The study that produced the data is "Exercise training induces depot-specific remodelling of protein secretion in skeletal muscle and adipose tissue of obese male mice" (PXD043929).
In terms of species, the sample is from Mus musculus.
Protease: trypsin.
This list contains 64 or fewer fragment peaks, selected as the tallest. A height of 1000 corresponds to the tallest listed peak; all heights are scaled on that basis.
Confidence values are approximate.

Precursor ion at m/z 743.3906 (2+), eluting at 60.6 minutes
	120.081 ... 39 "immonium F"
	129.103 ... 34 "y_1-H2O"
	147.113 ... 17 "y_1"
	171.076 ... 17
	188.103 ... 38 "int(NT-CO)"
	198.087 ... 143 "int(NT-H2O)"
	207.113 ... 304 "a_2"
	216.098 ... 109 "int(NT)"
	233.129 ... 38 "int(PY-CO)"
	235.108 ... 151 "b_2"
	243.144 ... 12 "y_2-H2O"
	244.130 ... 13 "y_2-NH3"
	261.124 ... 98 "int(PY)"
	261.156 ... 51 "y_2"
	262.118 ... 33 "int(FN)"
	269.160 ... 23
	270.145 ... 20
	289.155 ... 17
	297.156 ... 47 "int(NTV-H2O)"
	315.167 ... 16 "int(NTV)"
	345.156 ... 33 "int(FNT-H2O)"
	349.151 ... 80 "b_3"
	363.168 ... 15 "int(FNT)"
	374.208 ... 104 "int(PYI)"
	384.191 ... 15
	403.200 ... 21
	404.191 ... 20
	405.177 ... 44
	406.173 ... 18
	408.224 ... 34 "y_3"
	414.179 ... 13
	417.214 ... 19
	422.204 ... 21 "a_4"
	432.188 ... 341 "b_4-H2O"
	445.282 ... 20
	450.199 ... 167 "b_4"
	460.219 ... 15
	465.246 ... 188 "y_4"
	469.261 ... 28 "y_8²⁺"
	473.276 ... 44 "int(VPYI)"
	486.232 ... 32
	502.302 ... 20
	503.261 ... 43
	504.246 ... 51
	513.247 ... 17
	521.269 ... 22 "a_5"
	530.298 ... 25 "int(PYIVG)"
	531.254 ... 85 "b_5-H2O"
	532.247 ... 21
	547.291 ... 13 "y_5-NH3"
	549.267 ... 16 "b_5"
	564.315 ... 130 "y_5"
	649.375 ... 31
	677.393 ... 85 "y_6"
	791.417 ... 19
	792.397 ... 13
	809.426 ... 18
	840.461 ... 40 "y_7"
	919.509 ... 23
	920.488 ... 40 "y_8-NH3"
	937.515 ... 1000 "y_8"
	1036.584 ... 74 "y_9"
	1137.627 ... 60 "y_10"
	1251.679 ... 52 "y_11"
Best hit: SFNTVPYIVGFNK
Posterior probability: 0.99
Modifications: none
Calculated monoisotopic mass: 1484.7664 Da
Bonds covered: 11 of 12
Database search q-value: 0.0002
From protein: Carboxylesterase 1C (Ces1c, P23953)
Residues: 328-340
Neutral mass: 1484.767 Da
Residues whose order the peaks leave open: S1-F2